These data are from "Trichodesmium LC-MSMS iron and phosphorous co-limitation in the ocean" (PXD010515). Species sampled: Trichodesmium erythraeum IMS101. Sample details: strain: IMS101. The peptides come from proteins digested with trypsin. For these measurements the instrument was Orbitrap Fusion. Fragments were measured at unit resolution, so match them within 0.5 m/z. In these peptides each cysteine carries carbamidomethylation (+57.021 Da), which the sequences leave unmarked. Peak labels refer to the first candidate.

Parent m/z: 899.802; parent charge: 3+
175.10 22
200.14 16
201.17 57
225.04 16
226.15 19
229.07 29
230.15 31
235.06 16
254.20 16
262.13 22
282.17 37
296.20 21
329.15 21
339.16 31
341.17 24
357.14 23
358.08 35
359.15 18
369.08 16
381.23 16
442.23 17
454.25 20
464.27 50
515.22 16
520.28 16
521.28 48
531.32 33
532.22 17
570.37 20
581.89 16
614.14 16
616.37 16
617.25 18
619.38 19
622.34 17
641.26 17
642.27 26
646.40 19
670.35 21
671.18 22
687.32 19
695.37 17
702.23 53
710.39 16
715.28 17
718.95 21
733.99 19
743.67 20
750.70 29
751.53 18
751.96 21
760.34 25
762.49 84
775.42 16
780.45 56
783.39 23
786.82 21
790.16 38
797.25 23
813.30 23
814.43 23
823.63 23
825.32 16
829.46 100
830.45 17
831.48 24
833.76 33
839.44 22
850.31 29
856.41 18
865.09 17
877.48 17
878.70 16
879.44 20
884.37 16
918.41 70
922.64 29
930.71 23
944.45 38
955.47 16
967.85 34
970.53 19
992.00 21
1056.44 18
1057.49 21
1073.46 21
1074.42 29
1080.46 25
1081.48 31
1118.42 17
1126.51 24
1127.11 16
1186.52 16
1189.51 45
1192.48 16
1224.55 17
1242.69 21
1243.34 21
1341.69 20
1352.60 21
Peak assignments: 381.23 [y3], 670.35 [y6], 783.39 [y7], 884.37 [y8], 955.47 [y9], 1056.44 [y10], 1242.69 [y11], 1341.69 [y12], 850.31 [y15 2+], 357.14 [b3], 226.15 [y2-H2O], 1224.55 [y11-H2O], 339.16 [b3-H2O], 230.15 [a2], 329.15 [a3]
Top hit: QEVIQVSSKPM(+15.99)IVWTATLSSDHPK - strong
Modified residues: oxidation on M11 | Backbone bonds with an ion: 10 of 23 | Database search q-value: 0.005 | Species: Trichodesmium erythraeum | Measured neutral mass: 2696.384 Da | Residues the ladder does not order: Q1-V3, I4-K9, P10-I12, S19-D21, H22-K24